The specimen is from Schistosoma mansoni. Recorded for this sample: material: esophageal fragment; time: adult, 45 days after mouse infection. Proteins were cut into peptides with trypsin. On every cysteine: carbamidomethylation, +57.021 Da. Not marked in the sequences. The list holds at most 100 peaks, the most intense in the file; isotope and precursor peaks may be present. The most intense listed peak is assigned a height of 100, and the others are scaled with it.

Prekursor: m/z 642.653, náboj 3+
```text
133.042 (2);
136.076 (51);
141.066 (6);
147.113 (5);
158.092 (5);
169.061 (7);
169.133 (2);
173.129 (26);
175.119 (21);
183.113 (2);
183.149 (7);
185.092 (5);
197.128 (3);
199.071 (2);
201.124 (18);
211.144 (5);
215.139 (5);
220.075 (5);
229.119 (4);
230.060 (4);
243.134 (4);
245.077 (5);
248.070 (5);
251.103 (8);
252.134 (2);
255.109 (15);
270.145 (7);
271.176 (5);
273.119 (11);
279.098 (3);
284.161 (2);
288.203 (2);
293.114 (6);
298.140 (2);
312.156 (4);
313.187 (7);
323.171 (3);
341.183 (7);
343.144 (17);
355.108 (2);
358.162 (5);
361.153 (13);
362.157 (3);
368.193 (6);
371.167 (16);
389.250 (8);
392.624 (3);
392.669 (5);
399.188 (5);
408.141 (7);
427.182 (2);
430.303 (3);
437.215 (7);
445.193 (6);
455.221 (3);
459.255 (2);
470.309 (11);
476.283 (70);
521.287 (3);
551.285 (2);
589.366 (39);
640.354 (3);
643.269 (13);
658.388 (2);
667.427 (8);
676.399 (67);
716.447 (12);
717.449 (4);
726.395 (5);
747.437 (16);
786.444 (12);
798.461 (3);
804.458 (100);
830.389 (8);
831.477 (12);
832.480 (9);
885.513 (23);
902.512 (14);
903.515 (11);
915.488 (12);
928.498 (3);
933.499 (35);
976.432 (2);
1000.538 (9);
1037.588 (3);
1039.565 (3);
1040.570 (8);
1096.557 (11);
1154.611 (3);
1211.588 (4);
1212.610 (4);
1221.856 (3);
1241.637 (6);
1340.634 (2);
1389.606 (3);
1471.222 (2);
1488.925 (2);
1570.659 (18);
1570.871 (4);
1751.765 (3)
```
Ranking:
1. ANSLSLEDYEGASLSTLR [99%]
Modifications: none
Bonds covered: 13 of 17
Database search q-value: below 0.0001
Protein: Putative alpha-actinin (A0A3Q0KE94)
Location: 419-436
Organism: Schistosoma mansoni
Order taken from the database: A1-S3, L4-L6
Fragment annotation:
| m/z | ion |
|---|---|
| 175.12 | y1+ |
| 288.20 | y2+ |
| 389.25 | y3+ |
| 476.28 | y4+ |
| 589.37 | y5+ |
| 676.40 | y6+ |
| 747.44 | y7+ |
| 804.46 | y8+ |
| 933.50 | y9+ |
| 1096.56 | y10+ |
| 1211.59 | y11+ |
| 1340.63 | y12+ |
| 273.12 | b3+ |
| 830.39 | b8+ |
| 271.18 | y2-NH3+ |
| 459.26 | y4-NH3+ |
| 658.39 | y6-H2O+ |
| 786.44 | y8-H2O+ |
| 915.49 | y9-H2O+ |
| 169.06 | b2-NH3+ |
| 255.11 | b3-H2O+ |
| 368.19 | b4-H2O+ |
| 455.22 | b5-H2O+ |
| 976.43 | b9-NH3+ |
| 158.09 | a2+ |
| 173.13 | int. SL-CO |
| 183.11 | int. SL-H2O |
| 197.13 | int. TL-H2O |
| 201.12 | int. SL |
| 215.14 | int. TL |
| 243.13 | int. LE |
| 245.08 | int. ED |
| 251.10 | int. DY-CO |
| 279.10 | int. DY |
| 293.11 | int. YE |
| 358.16 | int. LED |
| 408.14 | int. EDY |
| 445.19 | int. SLED |
| 136.08 | Y immonium |